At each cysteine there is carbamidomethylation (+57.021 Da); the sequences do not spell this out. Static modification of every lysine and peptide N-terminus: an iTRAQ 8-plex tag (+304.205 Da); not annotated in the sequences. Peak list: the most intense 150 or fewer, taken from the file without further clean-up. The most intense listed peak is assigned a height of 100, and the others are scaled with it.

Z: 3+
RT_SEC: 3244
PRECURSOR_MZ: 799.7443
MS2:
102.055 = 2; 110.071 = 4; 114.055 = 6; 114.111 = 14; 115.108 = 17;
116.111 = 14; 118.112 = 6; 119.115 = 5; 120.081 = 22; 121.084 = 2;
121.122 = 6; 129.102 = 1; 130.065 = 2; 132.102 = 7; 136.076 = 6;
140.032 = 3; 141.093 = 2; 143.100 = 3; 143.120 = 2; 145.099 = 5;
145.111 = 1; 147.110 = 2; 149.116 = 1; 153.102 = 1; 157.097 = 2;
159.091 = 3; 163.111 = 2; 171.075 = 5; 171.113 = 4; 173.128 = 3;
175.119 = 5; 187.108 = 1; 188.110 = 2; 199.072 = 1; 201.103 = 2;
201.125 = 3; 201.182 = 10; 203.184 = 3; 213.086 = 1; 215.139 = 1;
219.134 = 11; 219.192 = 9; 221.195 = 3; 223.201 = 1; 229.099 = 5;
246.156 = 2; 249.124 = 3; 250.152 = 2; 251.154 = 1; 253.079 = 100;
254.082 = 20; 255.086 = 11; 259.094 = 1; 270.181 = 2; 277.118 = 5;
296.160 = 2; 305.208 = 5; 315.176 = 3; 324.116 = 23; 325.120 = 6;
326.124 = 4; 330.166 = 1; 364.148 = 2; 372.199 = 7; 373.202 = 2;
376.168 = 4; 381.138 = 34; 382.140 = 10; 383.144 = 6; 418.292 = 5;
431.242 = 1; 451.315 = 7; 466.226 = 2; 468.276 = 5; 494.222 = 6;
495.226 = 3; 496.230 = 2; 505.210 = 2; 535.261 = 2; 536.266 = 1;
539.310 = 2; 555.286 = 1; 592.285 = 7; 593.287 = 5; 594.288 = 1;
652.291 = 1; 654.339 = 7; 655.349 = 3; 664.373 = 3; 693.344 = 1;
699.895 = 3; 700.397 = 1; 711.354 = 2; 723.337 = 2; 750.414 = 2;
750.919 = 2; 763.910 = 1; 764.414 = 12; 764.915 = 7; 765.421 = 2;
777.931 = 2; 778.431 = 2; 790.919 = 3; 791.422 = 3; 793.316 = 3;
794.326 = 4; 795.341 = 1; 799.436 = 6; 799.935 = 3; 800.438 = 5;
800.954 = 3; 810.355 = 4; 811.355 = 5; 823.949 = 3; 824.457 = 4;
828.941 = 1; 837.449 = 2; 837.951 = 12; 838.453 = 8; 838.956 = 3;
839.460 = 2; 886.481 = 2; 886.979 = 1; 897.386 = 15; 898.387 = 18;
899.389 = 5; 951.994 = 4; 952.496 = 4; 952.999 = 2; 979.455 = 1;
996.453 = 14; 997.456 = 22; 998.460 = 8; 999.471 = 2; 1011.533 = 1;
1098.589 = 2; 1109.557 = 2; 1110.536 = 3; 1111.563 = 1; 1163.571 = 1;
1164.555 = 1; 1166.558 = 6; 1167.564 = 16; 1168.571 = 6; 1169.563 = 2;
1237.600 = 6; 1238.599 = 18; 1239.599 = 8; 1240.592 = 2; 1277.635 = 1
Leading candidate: YADGPSKAEFPMFESL
Chance of being right: 0.90
Formula: C96[13C]14H165N23[15N]2O32S; Theoretical neutral mass: 2396.2184 Da; Bond coverage: 12 of 15; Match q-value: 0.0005; From protein: Phosphoglycerate mutase (C7M84_013057, A0A3R7LY50); Residues: 194-209; Order not shown by the fragments: P5-K7, F13-E14
Fragment ions:
102.06 immonium E
114.11 reporter ion
115.11 reporter ion
116.11 reporter ion
118.11 reporter ion
119.12 reporter ion
121.12 reporter ion
132.10 y1
136.08 immonium Y
201.13 y2-H2O
219.13 y2
330.17 y3-H2O
468.28 b1
539.31 b2
654.34 b3
664.37 b7 2+
693.34 b4-H2O
699.90 b8 2+
700.40 b8 2+ M+1
711.35 b4
723.34 y6
764.41 b9 2+
764.92 b9 2+ M+1
765.42 b9 2+ M+2
828.94 b10-H2O 2+
837.95 b10 2+
838.45 b10 2+ M+1
838.96 b10 2+ M+2
839.46 b10 2+ M+3
886.48 b11 2+
886.98 b11 2+ M+1
951.99 b12 2+
952.50 b12 2+ M+1
953.00 b12 2+ M+2

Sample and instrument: Organism of origin: Penaeus vannamei. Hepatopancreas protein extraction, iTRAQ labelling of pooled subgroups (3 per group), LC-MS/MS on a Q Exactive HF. Proteins were subjected to digestion with trypsin. The instrument used was Q Exactive HF.